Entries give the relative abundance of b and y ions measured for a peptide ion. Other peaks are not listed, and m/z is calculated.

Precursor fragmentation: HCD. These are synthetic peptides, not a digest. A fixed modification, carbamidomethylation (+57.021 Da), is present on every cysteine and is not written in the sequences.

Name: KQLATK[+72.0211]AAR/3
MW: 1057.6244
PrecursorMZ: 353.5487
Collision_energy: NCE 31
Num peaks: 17
159.100 1 y3^2+
175.119 30 y1
221.145 2 b4^2+
246.156 37 y2
257.161 5 b2
259.158 9 y4^2+
309.682 11 y5^2+
317.193 100 y3
345.201 2 y6^2+
370.245 12 b3
401.743 1 y7^2+
441.282 20 b4
517.309 30 y4
542.330 9 b5
618.357 9 y5
689.394 2 y6
742.446 1 b6

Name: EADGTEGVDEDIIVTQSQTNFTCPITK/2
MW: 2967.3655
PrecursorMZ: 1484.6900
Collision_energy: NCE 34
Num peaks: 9
248.160 59 y2
458.297 100 y4
618.328 67 y5
719.376 48 y6
759.316 39 b8
980.487 33 y8
1296.625 60 y11
1525.732 69 y13
1624.800 68 y14

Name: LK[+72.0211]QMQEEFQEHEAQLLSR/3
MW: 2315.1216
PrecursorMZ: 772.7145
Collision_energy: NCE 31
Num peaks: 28
175.119 29 y1
262.151 17 y2
314.207 100 b2
375.235 16 y3
442.266 25 b3
480.229 6 b7^2+
488.319 13 y4
541.783 6 y9^2+
573.307 2 b4
605.812 4 y10^2+
616.378 23 y5
679.347 21 y11^2+
687.415 10 y6
701.365 1 b5
743.868 1 y12^2+
808.389 25 y13^2+
816.457 21 y7
872.418 24 y14^2+
937.939 38 y15^2+
953.516 37 y8
971.454 1 b15^2+
1001.968 21 y16^2+
1027.996 6 b16^2+
1082.559 8 y9
1210.617 11 y10
1357.686 8 y11
1486.729 4 y12
1828.817 1 b14

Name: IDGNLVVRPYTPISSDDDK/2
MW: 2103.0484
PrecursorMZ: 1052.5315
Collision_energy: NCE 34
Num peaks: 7
147.113 100 y1
262.140 67 y2
377.167 59 y3
400.183 62 b4
579.226 62 y5
666.258 77 y6
876.395 77 y8

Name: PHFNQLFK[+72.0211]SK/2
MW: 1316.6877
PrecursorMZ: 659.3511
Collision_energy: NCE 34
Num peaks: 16
147.113 46 y1
234.145 30 y2
235.119 100 b2
382.187 5 b3
434.261 33 y3
581.329 21 y4
610.825 39 y9^2+
624.289 13 b5
694.413 11 y5
737.373 13 b6
822.472 6 y6
884.441 9 b7
936.515 26 y7
1083.583 47 y8
1084.557 35 b8
1220.642 5 y9

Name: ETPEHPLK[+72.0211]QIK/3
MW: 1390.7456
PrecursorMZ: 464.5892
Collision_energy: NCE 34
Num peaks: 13
147.113 24 y1
231.098 5 b2
260.197 8 y2
346.156 7 b6^2+
388.255 6 y3
399.758 34 y6^2+
468.287 25 y7^2+
532.809 6 y8^2+
581.335 19 y9^2+
588.372 23 y4
701.456 13 y5
798.508 100 y6
935.567 9 y7